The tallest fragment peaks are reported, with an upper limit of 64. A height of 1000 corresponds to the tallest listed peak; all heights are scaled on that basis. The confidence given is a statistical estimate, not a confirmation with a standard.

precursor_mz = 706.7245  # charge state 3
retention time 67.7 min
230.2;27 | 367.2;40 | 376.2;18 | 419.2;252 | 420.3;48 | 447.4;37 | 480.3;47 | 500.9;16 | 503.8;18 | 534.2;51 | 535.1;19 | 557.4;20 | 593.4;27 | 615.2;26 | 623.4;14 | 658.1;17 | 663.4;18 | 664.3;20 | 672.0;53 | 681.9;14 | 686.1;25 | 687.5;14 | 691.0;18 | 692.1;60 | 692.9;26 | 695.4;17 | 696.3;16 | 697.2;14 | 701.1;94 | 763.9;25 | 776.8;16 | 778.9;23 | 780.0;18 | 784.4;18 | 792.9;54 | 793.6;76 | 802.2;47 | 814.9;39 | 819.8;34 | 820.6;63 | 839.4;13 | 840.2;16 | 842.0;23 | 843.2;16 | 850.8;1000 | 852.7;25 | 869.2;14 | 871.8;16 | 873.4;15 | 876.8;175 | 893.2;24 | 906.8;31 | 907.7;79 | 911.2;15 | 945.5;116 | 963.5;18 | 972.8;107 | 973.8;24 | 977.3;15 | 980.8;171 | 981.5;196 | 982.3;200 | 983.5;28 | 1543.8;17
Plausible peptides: not identified

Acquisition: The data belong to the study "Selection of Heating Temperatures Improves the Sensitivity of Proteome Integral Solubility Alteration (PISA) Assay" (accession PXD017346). Sample species: Homo sapiens. Sample details: material: cell line lysate. Protein cleavage by trypsin. The spectra come from Orbitrap Fusion, and fragmentation was by CID. MS2 resolution: low (0.5 m/z tolerance).